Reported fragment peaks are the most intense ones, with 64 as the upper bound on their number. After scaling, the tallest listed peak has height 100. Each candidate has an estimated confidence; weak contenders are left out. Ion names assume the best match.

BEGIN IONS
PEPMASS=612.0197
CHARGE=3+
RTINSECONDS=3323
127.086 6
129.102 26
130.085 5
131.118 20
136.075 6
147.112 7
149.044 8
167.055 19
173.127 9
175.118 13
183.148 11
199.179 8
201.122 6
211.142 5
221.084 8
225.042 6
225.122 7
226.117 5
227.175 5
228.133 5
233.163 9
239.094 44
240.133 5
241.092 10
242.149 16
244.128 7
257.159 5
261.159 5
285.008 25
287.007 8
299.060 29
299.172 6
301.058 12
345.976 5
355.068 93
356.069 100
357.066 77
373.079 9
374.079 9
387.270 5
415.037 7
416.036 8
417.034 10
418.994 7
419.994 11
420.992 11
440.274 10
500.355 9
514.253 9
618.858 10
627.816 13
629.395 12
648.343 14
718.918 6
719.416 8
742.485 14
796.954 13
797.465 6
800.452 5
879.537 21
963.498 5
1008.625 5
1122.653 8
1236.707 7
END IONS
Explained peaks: [(175.118, "y1"), (387.270, "y3"), (500.355, "y4"), (629.395, "y5"), (742.485, "y6"), (879.537, "y7"), (440.274, "y7^2"), (1122.653, "y9"), (1236.707, "y10"), (618.858, "y10^2"), (718.918, "y12^2"), (796.954, "y14^2"), (242.149, "b2"), (299.172, "b3"), (257.159, "y2-NH3"), (225.122, "b2-NH3"), (719.416, "y12^2 13C")]
Ranked matches:
* LQGVSINDKHIEIIVR (prob. 99%)
Molecular formula: C81H140N24O24; Calculated monoisotopic mass: 1833.0472 Da; Share of listed intensity explained: 19%; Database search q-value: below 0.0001; Source protein: DNA-directed RNA polymerase subunit beta' (rpoC, A0A0K2G9J9); Protein's organism: Nitrospira moscoviensis; Neutral mass: 1833.037 Da; Residues the ladder does not order: L1-Q2, S5-I6, D8-K9, I14-V15

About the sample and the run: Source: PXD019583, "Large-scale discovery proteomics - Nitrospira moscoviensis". The sample was prepared from Nitrospira moscoviensis. Cleaved with trypsin. The spectra were recorded on Q Exactive.